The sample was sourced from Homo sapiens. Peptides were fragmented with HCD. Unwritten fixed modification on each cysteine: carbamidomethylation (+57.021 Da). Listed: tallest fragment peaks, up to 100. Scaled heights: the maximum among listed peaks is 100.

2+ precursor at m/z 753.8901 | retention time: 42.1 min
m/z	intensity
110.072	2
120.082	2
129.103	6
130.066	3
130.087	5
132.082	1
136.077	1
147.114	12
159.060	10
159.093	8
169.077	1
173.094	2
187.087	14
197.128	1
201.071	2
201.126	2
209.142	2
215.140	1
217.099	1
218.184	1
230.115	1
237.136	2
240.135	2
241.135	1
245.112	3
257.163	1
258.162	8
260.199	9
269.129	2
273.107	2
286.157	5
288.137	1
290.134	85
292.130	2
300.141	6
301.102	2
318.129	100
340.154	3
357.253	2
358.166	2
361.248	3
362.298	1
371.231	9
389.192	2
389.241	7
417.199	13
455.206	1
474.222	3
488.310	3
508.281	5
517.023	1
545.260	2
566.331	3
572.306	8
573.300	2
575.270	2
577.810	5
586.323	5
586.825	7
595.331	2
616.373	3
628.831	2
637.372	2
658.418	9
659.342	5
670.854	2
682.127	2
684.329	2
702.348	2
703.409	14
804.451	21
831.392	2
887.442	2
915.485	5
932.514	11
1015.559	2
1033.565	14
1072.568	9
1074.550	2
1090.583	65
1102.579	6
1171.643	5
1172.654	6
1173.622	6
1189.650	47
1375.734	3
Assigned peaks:
| m/z | ion |
|---|---|
| 147.114 | y1+ +K |
| 260.199 | y2+ +I |
| 389.241 | y3+ +E |
| 488.310 | y4+ +V |
| 616.373 | y5+ +Q |
| 703.409 | y6+ +S |
| 804.451 | y7+ +T |
| 932.514 | y8+ +Q |
| 1033.565 | y9+ +T |
| 1090.583 | y10+ +G |
| 1189.650 | y11+ +V |
| 595.331 | y11++ |
| 1375.734 | y12+ +W |
| 318.129 | b2+ +MW |
| 417.199 | b3+ +V |
| 474.222 | b4+ +G |
| 575.270 | b5+ +T |
| 129.103 | y1-H2O+ |
| 130.087 | y1-NH3+ |
| 371.231 | y3-H2O+ |
| 915.485 | y8-NH3+ |
| 1015.559 | y9-H2O+ |
| 508.281 | y9-H2O++ |
| 1072.568 | y10-H2O+ |
| 1171.643 | y11-H2O+ |
| 586.323 | y11-H2O++ |
| 586.825 | y11-NH3++ |
| 290.134 | a2+ |
| 230.115 | internal-TQ |
| 258.162 | internal-WV-CO |
| 286.157 | internal-WV |
| 159.093 | imm W |
| 1172.654 | y11-H2O+ 13C |
Proposed peptide: MWVGTQTSQVEIK, 99%
PTMs: none
Molecular formula: C66H107N17O21S
Theoretical neutral mass: 1505.7548 Da
Share of listed intensity explained: 77%
Cleavages seen: 12 of 12
Source protein: Protein flightless-1 homolog (FLII, Q13045)
Protein positions: 1206-1218
Observed mass: 1505.766 Da
Order not shown by the fragments: none